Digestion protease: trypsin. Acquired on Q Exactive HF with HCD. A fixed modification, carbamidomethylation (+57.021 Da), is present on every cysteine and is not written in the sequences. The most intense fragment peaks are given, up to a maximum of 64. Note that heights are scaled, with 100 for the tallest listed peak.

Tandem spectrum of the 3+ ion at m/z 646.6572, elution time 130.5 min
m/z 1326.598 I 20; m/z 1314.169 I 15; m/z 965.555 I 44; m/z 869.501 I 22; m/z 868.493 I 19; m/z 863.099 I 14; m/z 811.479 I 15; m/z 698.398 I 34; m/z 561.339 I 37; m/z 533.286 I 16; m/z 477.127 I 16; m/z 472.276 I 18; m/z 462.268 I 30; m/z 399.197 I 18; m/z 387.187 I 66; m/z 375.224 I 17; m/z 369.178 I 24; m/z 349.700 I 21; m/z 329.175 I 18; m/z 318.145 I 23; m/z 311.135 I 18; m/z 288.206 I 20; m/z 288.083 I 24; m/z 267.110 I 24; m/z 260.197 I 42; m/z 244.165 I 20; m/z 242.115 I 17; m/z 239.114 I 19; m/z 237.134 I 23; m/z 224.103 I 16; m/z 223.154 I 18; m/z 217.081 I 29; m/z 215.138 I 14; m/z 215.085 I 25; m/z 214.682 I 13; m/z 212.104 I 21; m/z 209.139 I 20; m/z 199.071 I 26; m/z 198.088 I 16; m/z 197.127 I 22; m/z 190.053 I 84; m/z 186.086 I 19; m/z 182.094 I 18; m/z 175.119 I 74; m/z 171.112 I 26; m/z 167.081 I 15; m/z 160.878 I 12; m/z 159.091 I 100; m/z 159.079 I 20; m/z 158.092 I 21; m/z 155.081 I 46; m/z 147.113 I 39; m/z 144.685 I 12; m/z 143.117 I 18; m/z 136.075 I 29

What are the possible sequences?
PGSNSQSEWPGLHVSSIR, secure

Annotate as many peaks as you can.
y_1	175.119
y_2	288.206
y_4	462.268
y_5	561.339
y_6	698.398
y_6^2	349.700
y_7	811.479
y_8	868.493
y_9	965.555
b_2	155.081
b_3	242.115
y_1-17	158.092
b_3-18	224.103
imm. W	159.091

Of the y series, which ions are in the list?
y1, y2, y4, y5, y6, y7, y8 and y9.